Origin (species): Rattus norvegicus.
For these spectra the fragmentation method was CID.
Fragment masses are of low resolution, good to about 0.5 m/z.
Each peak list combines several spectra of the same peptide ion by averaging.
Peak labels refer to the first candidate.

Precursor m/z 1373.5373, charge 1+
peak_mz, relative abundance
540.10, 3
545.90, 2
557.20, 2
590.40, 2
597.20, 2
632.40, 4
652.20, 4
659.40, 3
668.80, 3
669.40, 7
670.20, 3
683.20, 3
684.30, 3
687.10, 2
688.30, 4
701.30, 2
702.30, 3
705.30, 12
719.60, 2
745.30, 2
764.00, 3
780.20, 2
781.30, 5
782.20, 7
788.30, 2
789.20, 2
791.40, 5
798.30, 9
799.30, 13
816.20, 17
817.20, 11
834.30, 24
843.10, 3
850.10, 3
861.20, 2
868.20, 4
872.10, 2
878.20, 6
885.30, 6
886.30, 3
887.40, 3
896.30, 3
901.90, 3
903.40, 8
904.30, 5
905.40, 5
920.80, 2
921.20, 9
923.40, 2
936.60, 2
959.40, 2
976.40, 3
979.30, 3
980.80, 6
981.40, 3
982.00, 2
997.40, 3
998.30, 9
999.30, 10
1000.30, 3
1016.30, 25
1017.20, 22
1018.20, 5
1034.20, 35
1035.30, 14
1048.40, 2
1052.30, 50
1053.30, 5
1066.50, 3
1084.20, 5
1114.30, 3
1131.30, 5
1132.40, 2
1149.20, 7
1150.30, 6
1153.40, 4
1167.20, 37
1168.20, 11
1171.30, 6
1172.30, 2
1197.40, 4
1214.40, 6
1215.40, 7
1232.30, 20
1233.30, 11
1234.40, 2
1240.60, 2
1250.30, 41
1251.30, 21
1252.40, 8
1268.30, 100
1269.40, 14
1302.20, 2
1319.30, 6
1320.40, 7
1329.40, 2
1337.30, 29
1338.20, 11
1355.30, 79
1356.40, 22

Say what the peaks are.
1268.30 is b12; 1355.30 is parent-H2O; 1052.30 is b10; 1250.30 is b12-H2O; 1167.20 is b11; 1034.20 is b10-H2O; 834.30 is b8; 1251.30 is b12-H2O isotope; 816.20 is b8-H2O; 1269.40 is b12 isotope; 1035.30 is b10-H2O isotope; 705.30 is b7; 817.20 is b8-H2O isotope; 1168.20 is b11 isotope; 921.20 is b9; 1053.30 is b10 isotope

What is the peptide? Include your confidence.
DSSSTNLESMDTS
Estimated confidence: 99%
Close rivals: none found